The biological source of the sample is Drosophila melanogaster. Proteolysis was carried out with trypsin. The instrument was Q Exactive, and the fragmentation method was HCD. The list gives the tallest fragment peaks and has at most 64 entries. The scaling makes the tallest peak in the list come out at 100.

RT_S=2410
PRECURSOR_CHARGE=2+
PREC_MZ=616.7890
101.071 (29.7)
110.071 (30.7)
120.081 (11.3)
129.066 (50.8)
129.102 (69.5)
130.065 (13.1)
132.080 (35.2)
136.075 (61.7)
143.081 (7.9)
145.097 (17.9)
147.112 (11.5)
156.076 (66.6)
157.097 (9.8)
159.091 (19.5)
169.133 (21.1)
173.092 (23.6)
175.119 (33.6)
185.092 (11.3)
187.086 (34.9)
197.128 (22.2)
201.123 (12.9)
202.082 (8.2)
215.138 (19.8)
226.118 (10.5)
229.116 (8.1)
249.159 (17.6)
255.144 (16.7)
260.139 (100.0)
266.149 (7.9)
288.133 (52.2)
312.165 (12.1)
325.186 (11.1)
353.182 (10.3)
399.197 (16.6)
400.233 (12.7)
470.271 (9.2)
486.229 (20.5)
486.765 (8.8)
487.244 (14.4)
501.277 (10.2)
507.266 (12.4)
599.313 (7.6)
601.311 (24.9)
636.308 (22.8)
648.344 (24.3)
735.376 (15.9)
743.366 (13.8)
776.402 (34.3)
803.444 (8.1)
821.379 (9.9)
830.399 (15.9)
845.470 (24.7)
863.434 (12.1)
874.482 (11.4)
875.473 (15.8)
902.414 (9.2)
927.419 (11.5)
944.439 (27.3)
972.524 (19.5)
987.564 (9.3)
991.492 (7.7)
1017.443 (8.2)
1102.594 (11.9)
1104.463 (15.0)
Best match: KSDWDMPTPR, 0.90
Chemical formula: C53H81N15O17S | Monoisotopic mass: 1231.5656 Da | Mass error: -1.7 ppm | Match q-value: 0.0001
Interpreted peaks: 159.091 = W immonium, 175.119 = y1, 255.144 = y2-NH3, 470.271 = y4, 601.311 = y5, 902.414 = y7, 1017.443 = y8